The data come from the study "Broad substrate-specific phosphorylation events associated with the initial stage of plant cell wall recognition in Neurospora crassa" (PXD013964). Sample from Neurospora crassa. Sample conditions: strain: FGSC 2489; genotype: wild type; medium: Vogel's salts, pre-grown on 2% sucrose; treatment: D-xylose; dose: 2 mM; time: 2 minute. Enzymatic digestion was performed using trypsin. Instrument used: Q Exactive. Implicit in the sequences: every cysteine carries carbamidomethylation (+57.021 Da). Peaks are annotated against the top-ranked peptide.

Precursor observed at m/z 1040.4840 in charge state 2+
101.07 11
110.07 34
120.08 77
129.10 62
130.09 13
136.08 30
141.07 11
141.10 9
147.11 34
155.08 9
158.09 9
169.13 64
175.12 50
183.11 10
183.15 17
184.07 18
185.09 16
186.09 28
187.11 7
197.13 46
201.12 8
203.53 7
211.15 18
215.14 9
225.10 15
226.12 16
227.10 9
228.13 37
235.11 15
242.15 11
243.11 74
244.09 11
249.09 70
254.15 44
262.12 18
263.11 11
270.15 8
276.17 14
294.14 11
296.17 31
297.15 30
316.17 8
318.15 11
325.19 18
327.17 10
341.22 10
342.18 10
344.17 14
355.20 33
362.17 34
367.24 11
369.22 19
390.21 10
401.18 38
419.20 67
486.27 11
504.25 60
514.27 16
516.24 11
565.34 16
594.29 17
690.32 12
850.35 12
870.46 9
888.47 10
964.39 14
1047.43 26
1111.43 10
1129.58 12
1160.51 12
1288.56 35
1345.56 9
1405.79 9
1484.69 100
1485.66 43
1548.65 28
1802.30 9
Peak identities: 175.12 [y1 +R]; 390.21 [y4 +SGA]; 504.25 [y5 +N]; 690.32 [y7 +AD]; 850.35 [y8 +C]; 964.39 [y9 +N]; 1111.43 [y10 +M[Oxidation]]; 249.09 [b2 +M[Oxidation]T]; 362.17 [b3 +L]; 419.20 [b4 +G]; 158.09 [y1-NH3]; 1047.43 [y10-CH4SO]; 1484.69 [y15-CH4SO]; 185.09 [b2-CH4SO]; 344.17 [b3-H2O]; 355.20 [b4-CH4SO]; 401.18 [b4-H2O]; 514.27 [b5-H2O]; 228.13 [int VGA]; 242.15 [int GAI]; 254.15 [int PVG]; 325.19 [int PVGA]; 341.22 [int VGAI]; 367.24 [int GLPV]
Best match: M[Oxidation]TLGLPVGAIM[Oxidation]NCADNSGAR (99%)
PTMs: oxidation on M1 and oxidation on M11; Monoisotopic mass: 2078.9547 Da; Mass error: -0.6 ppm; Share of listed intensity explained: 40%; Bonds covered: 10 of 19; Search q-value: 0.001; Organism: Neurospora crassa; Measured neutral mass: 2078.953 Da; Order not fixed by the main ion series: M1-T2, L5-I10, A14-D15, S17-A19